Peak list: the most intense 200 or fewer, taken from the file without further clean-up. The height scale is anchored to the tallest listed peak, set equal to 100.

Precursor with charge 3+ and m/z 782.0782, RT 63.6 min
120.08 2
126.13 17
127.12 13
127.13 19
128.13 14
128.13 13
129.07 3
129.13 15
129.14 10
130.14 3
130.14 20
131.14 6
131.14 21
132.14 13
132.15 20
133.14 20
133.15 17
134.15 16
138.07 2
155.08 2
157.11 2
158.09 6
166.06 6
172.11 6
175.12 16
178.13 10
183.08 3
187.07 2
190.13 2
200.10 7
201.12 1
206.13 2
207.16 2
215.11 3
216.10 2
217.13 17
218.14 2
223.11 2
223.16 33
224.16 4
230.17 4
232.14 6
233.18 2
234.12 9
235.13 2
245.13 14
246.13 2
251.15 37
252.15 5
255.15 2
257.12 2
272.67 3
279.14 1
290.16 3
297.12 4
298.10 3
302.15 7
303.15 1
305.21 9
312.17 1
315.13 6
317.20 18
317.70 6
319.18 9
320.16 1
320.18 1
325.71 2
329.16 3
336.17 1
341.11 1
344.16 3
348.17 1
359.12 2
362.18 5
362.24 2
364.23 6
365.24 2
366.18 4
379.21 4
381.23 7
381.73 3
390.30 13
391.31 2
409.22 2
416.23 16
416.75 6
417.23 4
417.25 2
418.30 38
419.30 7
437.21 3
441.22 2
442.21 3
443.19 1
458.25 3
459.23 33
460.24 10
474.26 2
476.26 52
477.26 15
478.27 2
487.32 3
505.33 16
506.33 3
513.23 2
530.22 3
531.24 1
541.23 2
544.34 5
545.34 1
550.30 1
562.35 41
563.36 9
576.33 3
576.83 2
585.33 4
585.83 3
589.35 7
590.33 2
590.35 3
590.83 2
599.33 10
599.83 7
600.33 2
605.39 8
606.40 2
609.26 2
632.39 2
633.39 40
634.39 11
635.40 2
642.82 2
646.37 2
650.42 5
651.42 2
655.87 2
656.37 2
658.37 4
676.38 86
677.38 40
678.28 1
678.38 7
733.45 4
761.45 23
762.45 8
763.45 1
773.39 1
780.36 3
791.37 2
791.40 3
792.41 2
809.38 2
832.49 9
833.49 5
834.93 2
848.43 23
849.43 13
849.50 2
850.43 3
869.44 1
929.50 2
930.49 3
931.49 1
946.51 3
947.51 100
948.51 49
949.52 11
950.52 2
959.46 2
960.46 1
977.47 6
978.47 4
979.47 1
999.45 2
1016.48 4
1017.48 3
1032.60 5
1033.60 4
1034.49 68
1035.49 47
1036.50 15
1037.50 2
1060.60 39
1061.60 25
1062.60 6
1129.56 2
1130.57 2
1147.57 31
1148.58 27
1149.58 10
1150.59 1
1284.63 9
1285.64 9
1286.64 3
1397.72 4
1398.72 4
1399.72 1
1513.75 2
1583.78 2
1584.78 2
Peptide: (+304.21)-LSGAQADLHIGEGDSIPFGR
Reliability: very strong
Close rivals: none in contention
PTMs: a TMTpro tag on the N-terminus | Molecular formula: C96[13C]7H163N27[15N]2O33 | Precursor error: -0.7 ppm | Share of listed intensity explained: 88% | Cleavages seen: 19 of 19 | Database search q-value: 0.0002 | Observed mass: 2343.213 Da | Order not fixed by the main ion series: none
Peak labels:
b(7): 947.51
y(6): 676.38
y(10): 1034.49
y(4): 476.26
b(7) isotope: 948.51
y(10) isotope: 1035.49
b(3): 562.35
b(4): 633.39
y(6) isotope: 677.38
b(8): 1060.60
b(1): 418.30
LH internal: 251.15
y(4)-17: 459.23
LH-28 internal: 223.16
y(11): 1147.57
y(11) isotope: 1148.58
b(8) isotope: 1061.60
b(5): 761.45
y(8): 848.43
reporter: 131.14
reporter: 132.15
reporter: 130.14
reporter: 133.14
reporter: 127.13
reporter: 133.15
reporter: 126.13
PF-28 internal: 217.13
y(1): 175.12
reporter: 134.15
b(2): 505.33
reporter: 129.13
y(4) isotope: 477.26
y(10) 2nd isotope: 1036.50
PF internal: 245.13
reporter: 128.13
y(8) isotope: 849.43
reporter: 127.12
a(1): 390.30
reporter: 132.14
reporter: 128.13
b(7) 2nd isotope: 949.52
b(4) isotope: 634.39
reporter: 129.14
b(9)^2+: 599.33
y(11) 2nd isotope: 1149.58
y(4)-17 isotope: 460.24
whole tag: 305.21
b(6): 832.49
y(12): 1284.63
b(3) isotope: 563.36
y(12) isotope: 1285.64
a(4): 605.39
b(5) isotope: 762.45
y(5): 589.35
b(9)^2+ isotope: 599.83
y(6) 2nd isotope: 678.38
b(1) isotope: 419.30
PFG internal: 302.15
AQ internal: 200.10
y(2): 232.14
AQ-28 internal: 172.11
y(9): 977.47
reporter: 131.14
y(1)-17: 158.09
QAD internal: 315.13
LHI internal: 364.23
b(8) 2nd isotope: 1062.60
y(3)-17: 362.18
LH internal isotope: 252.15
b(6) isotope: 833.49
a(8): 1032.60
b(3)-18: 544.34
y(9) isotope: 978.47
LH-28 internal isotope: 224.16
y(3): 379.21
y(13) isotope: 1398.72
y(6)-18: 658.37
a(8) isotope: 1033.60
y(13): 1397.72
y(10)-18: 1016.48
DLH internal: 366.18
a(5): 733.45
reporter: 130.14
y(4)-18: 458.25
GA internal: 129.07
b(2) isotope: 506.33
y(5) isotope: 590.35
y(2)-17: 215.11
ADLH internal: 437.21
SGAQ internal: 344.16
y(8) 2nd isotope: 850.43
y(7): 791.40
b(2)-18: 487.32
y(10)-18 isotope: 1017.48
y(12) 2nd isotope: 1286.64
b(7)-17: 930.49
AD internal: 187.07
a(1) isotope: 391.31
immonium F: 120.08
b(9)^2+ 2nd isotope: 600.33
PF internal isotope: 246.13
PF-28 internal isotope: 218.14
y(9)-18: 959.46
b(7)-18: 929.50
SGA internal: 216.10
a(4) isotope: 606.40
y(12)^2+: 642.82
y(1)-18: 157.11
b(9)-18^2+ isotope: 590.83
GEGD internal: 359.12
y(4) 2nd isotope: 478.27
y(15) isotope: 1584.78
b(10)^2+ isotope: 656.37
y(10) 3rd isotope: 1037.50
y(11)-18 isotope: 1130.57
y(7) isotope: 792.41
y(11)-18: 1129.56
b(4) 2nd isotope: 635.40
b(10)^2+: 655.87
LHI internal isotope: 365.24
b(14)^2+: 834.93
y(15): 1583.78
b(9)-18^2+: 590.33
GAQ internal: 257.12
b(7) 3rd isotope: 950.52
y(9)-18 isotope: 960.46
b(5) 2nd isotope: 763.45
b(3)-18 isotope: 545.34
b(7)-17 isotope: 931.49
y(11) 3rd isotope: 1150.59
SI internal: 201.12
b(15)-18^2+: 869.44
y(13) 2nd isotope: 1399.72
y(7)-18: 773.39
y(9) 2nd isotope: 979.47
PFG internal isotope: 303.15

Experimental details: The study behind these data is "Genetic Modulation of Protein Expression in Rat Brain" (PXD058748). The biological material was derived from Rattus norvegicus. The sample: material: whole brain. The protease used was trypsin. MS/MS on Orbitrap Fusion, fragmentation by HCD.